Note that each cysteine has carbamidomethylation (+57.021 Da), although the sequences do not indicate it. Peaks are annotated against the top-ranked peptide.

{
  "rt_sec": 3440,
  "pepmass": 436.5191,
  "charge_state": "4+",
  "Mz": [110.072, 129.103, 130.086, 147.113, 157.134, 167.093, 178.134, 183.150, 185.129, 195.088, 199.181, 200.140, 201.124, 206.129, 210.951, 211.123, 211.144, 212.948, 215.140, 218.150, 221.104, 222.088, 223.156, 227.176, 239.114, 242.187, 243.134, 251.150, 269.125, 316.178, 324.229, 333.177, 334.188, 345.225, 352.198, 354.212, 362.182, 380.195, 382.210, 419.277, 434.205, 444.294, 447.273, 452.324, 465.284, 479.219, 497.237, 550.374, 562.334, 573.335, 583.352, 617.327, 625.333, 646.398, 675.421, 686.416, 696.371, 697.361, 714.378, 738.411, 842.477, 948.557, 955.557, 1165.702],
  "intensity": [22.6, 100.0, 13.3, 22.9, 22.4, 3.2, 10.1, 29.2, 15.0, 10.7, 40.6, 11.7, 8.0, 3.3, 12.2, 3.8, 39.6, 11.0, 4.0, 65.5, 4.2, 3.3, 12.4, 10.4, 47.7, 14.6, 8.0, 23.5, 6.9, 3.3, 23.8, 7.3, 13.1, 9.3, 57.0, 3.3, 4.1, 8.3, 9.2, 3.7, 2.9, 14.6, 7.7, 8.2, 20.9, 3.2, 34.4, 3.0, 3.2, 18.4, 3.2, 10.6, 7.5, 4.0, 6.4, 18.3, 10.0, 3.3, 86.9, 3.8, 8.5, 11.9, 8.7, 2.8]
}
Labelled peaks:
147.113 y1 +K
218.150 y2 +A
333.177 y3 +D
167.093 y3^2
617.327 y6 +GNL
714.378 y7 +P
842.477 y8 +K
955.557 y9 +L
1165.702 y11 +PL
583.352 y11^2
227.176 b2 +LL
465.284 b4 +TH
675.421 b6 +LP
129.103 y1-H2O
130.086 y1-NH3
200.140 y2-H2O
201.124 y2-NH3
696.371 y7-H2O
697.361 y7-NH3
447.273 b4-H2O
199.181 a2
269.125 int. PGN
324.229 int. LPL
334.188 int. LTH-H2O
352.198 int. LTH
382.210 int. PGNL
452.324 int. PLLK
497.237 int. PGNLD
110.072 immonium H
Ranking:
1) LLTHLPLLKPGNLDAK (99%)
Mods: none; Molecular formula: C81H139N21O21; Explained intensity: 61%; Bond coverage: 11 of 15; Precursor neutral mass: 1742.047 Da

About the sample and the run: Sample origin: Homo sapiens. Fragmentation was done with HCD.